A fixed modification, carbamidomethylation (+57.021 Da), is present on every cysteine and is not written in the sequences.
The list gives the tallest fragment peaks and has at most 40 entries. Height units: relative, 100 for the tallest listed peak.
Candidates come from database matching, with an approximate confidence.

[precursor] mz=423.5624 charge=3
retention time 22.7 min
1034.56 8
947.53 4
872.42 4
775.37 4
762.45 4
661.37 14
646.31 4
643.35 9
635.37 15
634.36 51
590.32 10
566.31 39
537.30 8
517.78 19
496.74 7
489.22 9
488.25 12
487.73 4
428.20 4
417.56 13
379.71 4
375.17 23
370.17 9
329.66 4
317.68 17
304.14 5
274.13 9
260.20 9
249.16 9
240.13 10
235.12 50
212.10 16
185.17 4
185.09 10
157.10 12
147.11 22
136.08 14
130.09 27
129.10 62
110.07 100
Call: HPSGQKPNYIK [99%]
Modified residues: none
Calculated mass: 1267.6673 Da
Mass error: -1.5 ppm
Explained intensity: 83%
Protein: Protein SEC13 homolog (SEC13, P55735)
Protein positions: 170-180
Residues whose order the peaks leave open: G4-Q5, N8-Y9
Peak labels: 147.11 (y1+) | 260.20 (y2+) | 537.30 (y4+) | 634.36 (y5+) | 317.68 (y5++) | 762.45 (y6+) | 947.53 (y8+) | 1034.56 (y9+) | 517.78 (y9++) | 566.31 (y10++) | 235.12 (b2+) | 129.10 (y1-H2O+) | 130.09 (y1-NH3+) | 304.14 (b3-H2O+) | 489.22 (b5-H2O+) | 496.74 (b9-NH3++) | 417.56 (prec-H2O+++) | 157.10 (PS-CO internal) | 185.09 (PS internal) | 212.10 (PN internal) | 370.17 (PSGQ internal) | 375.17 (PNY internal) | 488.25 (PNYI internal) | 110.07 (H immonium) | 136.08 (Y immonium)

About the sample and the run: The specimen is from Homo sapiens. The peptide ions were fragmented by HCD.